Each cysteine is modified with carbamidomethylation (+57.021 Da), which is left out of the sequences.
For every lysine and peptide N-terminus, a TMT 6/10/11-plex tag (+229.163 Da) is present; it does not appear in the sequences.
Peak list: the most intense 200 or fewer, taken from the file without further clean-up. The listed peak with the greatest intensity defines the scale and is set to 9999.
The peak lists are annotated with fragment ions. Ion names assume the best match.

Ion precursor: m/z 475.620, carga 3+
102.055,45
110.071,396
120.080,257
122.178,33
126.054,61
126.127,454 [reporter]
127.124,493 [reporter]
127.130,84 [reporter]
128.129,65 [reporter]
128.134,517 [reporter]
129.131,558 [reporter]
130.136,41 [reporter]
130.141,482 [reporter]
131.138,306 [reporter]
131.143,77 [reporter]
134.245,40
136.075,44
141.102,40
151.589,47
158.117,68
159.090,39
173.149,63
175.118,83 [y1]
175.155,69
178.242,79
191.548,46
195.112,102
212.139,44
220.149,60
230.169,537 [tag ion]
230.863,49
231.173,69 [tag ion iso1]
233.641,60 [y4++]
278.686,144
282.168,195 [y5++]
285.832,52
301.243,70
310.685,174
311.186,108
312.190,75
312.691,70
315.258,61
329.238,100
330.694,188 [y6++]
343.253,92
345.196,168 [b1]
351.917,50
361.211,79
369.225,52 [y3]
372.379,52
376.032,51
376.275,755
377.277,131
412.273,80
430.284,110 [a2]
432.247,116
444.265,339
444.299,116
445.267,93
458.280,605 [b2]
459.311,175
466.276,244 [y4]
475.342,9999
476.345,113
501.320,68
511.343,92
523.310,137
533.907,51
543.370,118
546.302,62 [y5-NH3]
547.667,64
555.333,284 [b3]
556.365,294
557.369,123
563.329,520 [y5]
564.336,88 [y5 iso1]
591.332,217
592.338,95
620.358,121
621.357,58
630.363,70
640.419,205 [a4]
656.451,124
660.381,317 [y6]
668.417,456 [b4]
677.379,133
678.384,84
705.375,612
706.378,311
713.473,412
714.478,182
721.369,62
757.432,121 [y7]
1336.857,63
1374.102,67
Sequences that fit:
1. N(+0.98)LPLPPPPPPR	99%
Theoretical neutral mass: 1423.8390 Da; Cleavages seen: 9 of 10; Organism: Felis catus; Observed mass: 1423.838 Da

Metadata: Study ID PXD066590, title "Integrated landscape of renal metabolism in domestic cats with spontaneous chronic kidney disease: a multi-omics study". The sample was obtained from Felis catus. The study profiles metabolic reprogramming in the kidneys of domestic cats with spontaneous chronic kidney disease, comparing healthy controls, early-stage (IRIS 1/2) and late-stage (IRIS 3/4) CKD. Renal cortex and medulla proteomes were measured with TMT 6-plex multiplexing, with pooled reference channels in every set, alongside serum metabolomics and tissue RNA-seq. Tissue bead-beaten in RIPA, spiked with beta-lactoglobulin, reduced, alkylated, acetone precipitated, trypsin/Lys-C digested, TMT 6-plex labelled, pooled, RP and SCX cleaned; nanoLC-MS/MS on Orbitrap Fusion Lumos, three injections per TMT set. Sample details: material: kidney cortex. The protease here was trypsin. Which instrument? Orbitrap Fusion Lumos.